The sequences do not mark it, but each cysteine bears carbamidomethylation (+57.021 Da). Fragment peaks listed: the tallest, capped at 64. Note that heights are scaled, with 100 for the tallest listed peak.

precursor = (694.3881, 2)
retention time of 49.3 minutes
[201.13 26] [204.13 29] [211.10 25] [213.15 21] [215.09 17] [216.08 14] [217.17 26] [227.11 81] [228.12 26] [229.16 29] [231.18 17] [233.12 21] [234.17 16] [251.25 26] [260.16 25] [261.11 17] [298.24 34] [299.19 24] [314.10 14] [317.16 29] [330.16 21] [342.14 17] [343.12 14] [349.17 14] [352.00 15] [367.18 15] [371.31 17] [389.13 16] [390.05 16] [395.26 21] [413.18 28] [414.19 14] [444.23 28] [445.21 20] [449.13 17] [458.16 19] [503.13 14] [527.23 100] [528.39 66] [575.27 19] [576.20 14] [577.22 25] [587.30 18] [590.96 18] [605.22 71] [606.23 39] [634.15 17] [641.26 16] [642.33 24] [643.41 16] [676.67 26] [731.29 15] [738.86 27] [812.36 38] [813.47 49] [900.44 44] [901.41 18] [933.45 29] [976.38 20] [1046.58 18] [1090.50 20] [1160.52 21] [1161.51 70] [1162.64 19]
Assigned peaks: 390.05 y4, 503.13 y5, 367.18 y7(2+), 933.45 y9, 1046.58 y10, 229.16 b2, 342.14 b3, 211.10 b2-18, 201.13 a2, 314.10 a3
Best hit: EVLLSLTEIGGEK, probability 90%
Monoisotopic mass: 1386.7606 Da
Share of listed intensity explained: 12%
Backbone bonds with an ion: 6 of 12
Species: Bacillus subtilis
Measured neutral mass: 1386.762 Da

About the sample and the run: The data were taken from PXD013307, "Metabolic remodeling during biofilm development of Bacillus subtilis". Biological source: Bacillus subtilis subsp. subtilis NCIB 3610 = ATCC 6051 = DSM 10. Sample details: strain: NCIB 3610; material: pellicle biofilm cells; time: 28 h. The enzyme used for digestion was trypsin. Fragmented using HCD. Low-resolution MS/MS; allow 0.5 m/z on fragment masses.